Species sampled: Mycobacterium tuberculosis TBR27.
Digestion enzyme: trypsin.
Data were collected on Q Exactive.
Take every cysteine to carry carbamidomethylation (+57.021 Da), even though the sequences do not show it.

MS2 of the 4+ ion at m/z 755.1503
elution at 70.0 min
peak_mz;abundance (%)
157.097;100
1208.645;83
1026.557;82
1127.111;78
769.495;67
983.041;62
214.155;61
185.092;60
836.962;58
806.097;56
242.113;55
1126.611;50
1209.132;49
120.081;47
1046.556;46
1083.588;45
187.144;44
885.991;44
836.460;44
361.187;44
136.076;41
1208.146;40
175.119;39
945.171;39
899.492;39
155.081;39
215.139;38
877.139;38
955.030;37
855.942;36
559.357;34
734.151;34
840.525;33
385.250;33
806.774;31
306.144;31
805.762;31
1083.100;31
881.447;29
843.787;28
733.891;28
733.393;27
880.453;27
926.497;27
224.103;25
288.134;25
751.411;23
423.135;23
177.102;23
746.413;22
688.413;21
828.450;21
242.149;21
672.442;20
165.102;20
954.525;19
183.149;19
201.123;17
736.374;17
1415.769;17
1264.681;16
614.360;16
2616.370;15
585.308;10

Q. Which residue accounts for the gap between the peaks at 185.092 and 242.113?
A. The distance between the peaks is 57.021, which fits the residue mass of glycine (G), 57.021.

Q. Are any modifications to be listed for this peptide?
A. Negative.

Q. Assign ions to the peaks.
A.
a(2)+	157.097
y(22)++ iso1	1208.645
y(19)++	1026.557
y(21)++ iso1	1127.111
y(7)+	769.495
y(18)++	983.041
b(2)+	185.092
y(15)++ iso1	836.962
y(22)+++ iso1	806.097
b(3)+	242.113
y(21)++	1126.611
y(22)++ iso2	1209.132
imm(F)	120.081
y(20)++ iso1	1083.588
int(TL-CO)	187.144
y(16)++	885.991
y(15)++	836.460
imm(Y)	136.076
y(22)++	1208.146
y(1)+	175.119
y(26)+++	945.171
int(PG)	155.081
int(TL)	215.139
y(17)++ iso1	955.030
y(5)+	559.357
y(8)+	840.525
y(7)++	385.250
int(GFT)	306.144
y(22)+++	805.762
y(20)++	1083.100
y(27)++++	733.393
b(3)-H2O+	224.103
int(GFT-H2O)	288.134
y(21)+++	751.411
y(6)+	672.442
y(17)++	954.525
int(SL)	201.123
y(23)++	1264.681
b(6)-H2O+	585.308

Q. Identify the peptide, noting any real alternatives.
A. SPGFTLYSLSGHVTRPGQYEAPLGITLR
Reliability: very high